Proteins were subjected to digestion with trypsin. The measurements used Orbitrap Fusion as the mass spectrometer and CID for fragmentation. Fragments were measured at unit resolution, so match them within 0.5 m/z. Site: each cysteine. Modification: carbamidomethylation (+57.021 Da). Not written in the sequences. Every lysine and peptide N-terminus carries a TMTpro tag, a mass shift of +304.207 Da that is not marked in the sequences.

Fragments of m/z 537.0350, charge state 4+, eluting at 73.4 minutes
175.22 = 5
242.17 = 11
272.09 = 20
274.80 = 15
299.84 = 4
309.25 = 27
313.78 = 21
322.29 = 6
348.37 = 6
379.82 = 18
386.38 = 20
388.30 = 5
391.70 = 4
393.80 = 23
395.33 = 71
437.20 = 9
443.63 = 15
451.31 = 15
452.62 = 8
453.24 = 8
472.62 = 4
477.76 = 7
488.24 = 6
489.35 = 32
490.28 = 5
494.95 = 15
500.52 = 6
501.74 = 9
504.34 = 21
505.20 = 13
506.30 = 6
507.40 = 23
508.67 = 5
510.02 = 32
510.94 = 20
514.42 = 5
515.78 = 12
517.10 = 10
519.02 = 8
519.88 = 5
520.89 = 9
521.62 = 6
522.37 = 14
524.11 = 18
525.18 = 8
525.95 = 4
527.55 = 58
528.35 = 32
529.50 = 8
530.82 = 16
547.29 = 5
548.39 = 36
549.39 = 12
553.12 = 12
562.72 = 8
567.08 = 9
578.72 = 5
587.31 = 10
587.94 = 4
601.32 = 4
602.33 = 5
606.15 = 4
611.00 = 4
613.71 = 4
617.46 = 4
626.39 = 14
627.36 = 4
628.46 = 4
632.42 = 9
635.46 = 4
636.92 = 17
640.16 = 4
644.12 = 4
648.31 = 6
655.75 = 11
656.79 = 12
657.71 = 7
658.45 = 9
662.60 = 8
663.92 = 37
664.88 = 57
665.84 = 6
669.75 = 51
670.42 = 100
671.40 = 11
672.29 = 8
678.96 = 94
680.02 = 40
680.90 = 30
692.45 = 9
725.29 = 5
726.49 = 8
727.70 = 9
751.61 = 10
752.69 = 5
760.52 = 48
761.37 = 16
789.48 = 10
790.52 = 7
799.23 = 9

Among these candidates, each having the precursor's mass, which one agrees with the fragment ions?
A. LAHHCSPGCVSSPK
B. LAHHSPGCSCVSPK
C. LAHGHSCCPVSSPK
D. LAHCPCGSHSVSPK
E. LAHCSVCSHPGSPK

LAHCSVCSHPGSPK, candidate E.

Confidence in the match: 99%
Assignments:
ion	m/z
b3²⁺	313.78
b4²⁺	393.80
y5²⁺	395.33
b5²⁺	437.20
y1	451.31
b2	489.35
b2 M+1	490.28
y7²⁺ or y11³⁺	507.40
y2	548.39
y2 M+1	549.39
b7²⁺	567.08
y8²⁺	587.31
b3	626.39
b3 M+1	627.36
y3	635.46
y9²⁺	636.92
b9²⁺	678.96
y4	692.45
b10²⁺	727.70
y11²⁺	760.52
y5	789.48